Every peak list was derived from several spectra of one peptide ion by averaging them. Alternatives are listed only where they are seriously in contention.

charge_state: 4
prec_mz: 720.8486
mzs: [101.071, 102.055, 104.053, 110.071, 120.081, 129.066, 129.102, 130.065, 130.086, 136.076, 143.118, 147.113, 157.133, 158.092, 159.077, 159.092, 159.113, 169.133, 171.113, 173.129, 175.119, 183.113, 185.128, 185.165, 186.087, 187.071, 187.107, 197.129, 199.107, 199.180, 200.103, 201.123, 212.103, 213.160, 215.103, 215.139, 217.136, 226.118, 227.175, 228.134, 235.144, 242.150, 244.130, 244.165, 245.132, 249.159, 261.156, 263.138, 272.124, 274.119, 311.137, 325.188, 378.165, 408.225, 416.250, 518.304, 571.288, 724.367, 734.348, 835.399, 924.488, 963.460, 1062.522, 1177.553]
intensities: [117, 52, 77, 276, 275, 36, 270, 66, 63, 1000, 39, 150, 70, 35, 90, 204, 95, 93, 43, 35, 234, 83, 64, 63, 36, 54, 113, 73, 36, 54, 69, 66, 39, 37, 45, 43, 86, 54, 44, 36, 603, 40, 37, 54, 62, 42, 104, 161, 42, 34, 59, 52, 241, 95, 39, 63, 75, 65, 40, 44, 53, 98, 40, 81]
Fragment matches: immonium Q = 101.07, immonium E = 102.06, immonium F = 120.08, y1-H2O = 129.10, y1-NH3 = 130.09, immonium Y = 136.08, y1 = 147.11, immonium W = 159.09, b4-NH3^2 = 199.11, b2-H2O = 226.12, internal-VGA = 228.13, internal-LGA = 242.15, b2 = 244.13, y2 = 261.16, internal-DVG = 272.12, y3 = 408.23, y4 = 571.29, y5 = 734.35, y6 = 835.40, y8 = 963.46, y9 = 1062.52, y10 = 1177.55
Leading candidate: KDLGAWGDQDLVEYIDVGATYYFNK
How sure: 90%
Alternative assignments: none
Mods: none; Calculated mass: 2879.3654 Da; Share of listed intensity explained: 44%; Residues the ladder does not order: K1-D2, L3-I15, G18-A19

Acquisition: The sample originates from Escherichia coli. Tandem mass spectra were obtained by HCD.